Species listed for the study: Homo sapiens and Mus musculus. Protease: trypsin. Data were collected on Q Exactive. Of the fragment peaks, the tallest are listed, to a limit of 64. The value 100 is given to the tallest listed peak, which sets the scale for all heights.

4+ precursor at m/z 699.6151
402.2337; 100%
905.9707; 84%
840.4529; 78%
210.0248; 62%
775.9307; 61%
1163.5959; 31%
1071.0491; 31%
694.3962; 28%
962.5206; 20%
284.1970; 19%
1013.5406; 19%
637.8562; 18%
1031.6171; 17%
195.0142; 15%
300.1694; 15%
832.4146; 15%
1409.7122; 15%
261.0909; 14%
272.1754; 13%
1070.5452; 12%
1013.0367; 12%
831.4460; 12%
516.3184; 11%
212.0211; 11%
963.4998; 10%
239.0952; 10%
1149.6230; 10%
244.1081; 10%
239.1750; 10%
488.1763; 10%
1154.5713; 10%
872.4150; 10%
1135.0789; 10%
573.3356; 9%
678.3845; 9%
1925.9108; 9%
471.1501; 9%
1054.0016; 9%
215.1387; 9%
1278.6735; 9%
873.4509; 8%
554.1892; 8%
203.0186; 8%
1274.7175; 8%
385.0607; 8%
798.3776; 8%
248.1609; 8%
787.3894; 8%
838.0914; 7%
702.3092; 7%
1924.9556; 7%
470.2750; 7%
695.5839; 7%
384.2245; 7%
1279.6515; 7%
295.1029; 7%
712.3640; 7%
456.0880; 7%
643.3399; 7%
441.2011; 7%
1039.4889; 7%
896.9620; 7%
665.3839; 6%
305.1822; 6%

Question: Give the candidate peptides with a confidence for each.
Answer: GIIWGEDTLMEYLENPKKYIPGTK (near certain)

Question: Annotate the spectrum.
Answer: 402.23 y4; 905.97 y15++; 840.45 y14++; 775.93 y13++; 1163.60 y20++; 1071.05 y18++ iso1; 694.40 y12++; 962.52 y16++; 284.20 b3; 1013.54 y17++ iso1; 637.86 y11++; 1031.62 y9; 300.17 internal IW; 261.09 internal ME; 272.18 internal IW-CO; 1070.55 y18++; 1013.04 y17++; 831.45 y14-H2O++; 516.32 y9++; 244.11 internal WG; 488.18 internal WGED; 1154.57 y20-H2O++; 872.42 b8; 1135.08 y19++; 573.34 y10++; 678.38 y6; 215.14 internal TL; 1274.72 y11; 248.16 y2; 838.09 y21+++; 470.28 b4; 384.22 y4-H2O; 896.96 y15-H2O++; 305.18 y3

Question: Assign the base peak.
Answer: The annotation at m/z 402.2337 is y4, which stands for the last 4 residues (PGTK), charge 1+.

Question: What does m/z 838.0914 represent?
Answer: m/z 838.0914 is y21+++: the last 21 residues (WGEDTLMEYLENPKKYIPGTK), charge 3+.